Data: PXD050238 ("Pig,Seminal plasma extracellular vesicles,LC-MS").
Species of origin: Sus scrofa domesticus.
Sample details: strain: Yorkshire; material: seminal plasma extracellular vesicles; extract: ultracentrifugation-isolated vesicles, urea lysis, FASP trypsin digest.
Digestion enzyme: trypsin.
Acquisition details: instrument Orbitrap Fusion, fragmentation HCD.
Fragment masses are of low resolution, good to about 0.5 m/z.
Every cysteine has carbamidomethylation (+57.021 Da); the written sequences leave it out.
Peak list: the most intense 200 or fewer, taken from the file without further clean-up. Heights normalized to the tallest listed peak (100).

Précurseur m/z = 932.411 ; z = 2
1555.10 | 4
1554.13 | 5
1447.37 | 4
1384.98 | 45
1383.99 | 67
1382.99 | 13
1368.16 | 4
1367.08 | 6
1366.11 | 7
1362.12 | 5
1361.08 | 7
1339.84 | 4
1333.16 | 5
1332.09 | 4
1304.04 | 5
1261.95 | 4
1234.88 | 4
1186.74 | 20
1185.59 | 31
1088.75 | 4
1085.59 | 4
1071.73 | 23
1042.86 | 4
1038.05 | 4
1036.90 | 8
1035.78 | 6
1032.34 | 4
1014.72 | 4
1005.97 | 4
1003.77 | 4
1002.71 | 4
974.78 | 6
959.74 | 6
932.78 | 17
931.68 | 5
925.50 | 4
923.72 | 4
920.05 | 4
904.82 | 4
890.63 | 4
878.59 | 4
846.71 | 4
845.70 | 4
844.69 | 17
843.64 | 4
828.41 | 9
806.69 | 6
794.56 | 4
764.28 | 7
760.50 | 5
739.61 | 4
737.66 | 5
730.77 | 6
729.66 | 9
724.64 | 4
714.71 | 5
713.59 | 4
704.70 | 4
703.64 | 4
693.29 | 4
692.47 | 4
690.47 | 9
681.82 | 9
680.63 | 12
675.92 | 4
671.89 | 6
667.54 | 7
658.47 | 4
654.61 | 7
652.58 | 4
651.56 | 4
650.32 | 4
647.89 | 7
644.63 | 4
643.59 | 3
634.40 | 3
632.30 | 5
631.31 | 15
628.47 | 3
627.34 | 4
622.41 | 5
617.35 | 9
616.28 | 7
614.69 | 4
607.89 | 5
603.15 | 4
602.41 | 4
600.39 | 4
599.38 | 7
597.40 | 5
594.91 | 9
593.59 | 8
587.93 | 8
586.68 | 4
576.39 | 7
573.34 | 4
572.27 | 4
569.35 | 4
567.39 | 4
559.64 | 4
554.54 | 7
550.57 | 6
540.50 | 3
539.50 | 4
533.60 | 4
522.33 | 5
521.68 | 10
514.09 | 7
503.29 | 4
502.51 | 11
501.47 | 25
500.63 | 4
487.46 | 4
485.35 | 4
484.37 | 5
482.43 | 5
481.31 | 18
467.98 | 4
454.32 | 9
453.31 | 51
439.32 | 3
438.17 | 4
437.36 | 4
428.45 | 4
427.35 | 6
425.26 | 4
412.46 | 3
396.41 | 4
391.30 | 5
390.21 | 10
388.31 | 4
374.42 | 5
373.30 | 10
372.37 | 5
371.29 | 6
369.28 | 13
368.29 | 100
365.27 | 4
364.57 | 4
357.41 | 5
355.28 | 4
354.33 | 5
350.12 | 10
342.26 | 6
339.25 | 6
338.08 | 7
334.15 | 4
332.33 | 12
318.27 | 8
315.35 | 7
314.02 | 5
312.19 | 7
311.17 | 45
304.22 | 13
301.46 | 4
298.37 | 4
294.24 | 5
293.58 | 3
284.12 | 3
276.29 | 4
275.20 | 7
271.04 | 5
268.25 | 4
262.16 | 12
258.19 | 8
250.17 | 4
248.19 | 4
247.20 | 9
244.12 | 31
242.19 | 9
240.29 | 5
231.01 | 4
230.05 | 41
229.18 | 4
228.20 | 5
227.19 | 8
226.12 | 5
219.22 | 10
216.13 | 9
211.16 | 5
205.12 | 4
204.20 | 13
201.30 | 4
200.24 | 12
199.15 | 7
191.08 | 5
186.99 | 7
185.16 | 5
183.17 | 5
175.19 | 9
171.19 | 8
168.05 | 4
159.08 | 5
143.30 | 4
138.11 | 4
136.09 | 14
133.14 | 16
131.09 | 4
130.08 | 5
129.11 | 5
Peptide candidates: {"YM(ox)GLPTPEDN(deam)LDYYR": "probable"}
Modifications: oxidation on M2 and deamidation on N10; Formula: C83H118N18O29S; Calculated mass: 1862.8033 Da; Matched intensity: 30%; Backbone bonds with an ion: 8 of 14; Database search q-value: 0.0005; Residues whose order the peaks leave open: Y1-M2, P5-T6, P7-D9, L11-D12
Assignments: b3 (368.29), y11 (1383.99), a4 (453.31), y11 isotope (1384.98), b2 (311.17), y9 (1185.59), y3 (501.47), y9 isotope (1186.74), b4 (481.31), y6 (844.69), b3 isotope (369.28), y3 isotope (502.51), b3-H2O (350.12), y5 (729.66), y1 (175.19), b4 isotope (482.43), y6 isotope (845.70)